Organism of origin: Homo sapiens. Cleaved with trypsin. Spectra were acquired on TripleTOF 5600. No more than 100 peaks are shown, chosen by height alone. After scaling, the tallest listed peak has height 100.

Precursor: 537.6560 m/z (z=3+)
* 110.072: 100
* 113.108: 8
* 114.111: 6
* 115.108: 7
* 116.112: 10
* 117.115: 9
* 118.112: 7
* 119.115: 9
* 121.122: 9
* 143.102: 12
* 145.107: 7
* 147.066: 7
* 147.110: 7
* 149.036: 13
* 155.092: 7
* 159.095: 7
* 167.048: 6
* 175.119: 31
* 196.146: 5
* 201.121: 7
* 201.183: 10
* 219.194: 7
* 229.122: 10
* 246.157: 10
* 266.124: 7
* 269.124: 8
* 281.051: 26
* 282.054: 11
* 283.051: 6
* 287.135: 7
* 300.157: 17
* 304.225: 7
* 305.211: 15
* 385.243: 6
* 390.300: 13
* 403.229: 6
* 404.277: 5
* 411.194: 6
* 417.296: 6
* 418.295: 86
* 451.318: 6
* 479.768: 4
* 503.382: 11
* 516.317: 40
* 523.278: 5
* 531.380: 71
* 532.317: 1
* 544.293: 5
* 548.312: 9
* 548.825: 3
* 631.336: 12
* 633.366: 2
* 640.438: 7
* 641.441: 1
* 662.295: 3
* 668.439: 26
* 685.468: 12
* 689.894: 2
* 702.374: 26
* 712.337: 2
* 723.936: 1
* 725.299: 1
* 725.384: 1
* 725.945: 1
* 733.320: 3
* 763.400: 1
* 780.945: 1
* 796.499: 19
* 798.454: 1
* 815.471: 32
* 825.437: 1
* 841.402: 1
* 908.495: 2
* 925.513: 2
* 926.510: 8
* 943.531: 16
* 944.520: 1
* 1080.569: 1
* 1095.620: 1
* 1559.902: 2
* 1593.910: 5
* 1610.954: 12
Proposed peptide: [+304.2054]-LLHQLADLVER
Estimated confidence: secure
Mods: an iTRAQ 8-plex tag on the N-terminus
Elemental formula: C65[13C]7H123N20[15N]O20
Error: +0.2 ppm
Explained intensity: 70%
Protein match: Retinaldehyde dehydrogenase 3 (ALDH1A3, P47895)
Organism: Homo sapiens
Observed mass: 1609.946 Da
Order not fixed by the main ion series: V9-E10
Peaks accounted for:
ion	m/z
immonium H	110.072
tag reporter	113.108
tag reporter	114.111
tag reporter	115.108
tag reporter	116.112
tag reporter	117.115
tag reporter	118.112
tag reporter	119.115
tag reporter	121.122
y1	175.119
int(HQ)	266.124
y2-NH3	287.135
int(LAD)	300.157
whole tag	305.211
a1	390.300
y3	403.229
b1	418.295
a2	503.382
y4	516.317
b2	531.380
y5	631.336
a3	640.438
a3+i	641.441
b3	668.439
y6	702.374
b4	796.499
y7	815.471
y8-H2O	925.513
y8-NH3	926.510
y8	943.531
y9	1080.569
parent	1610.954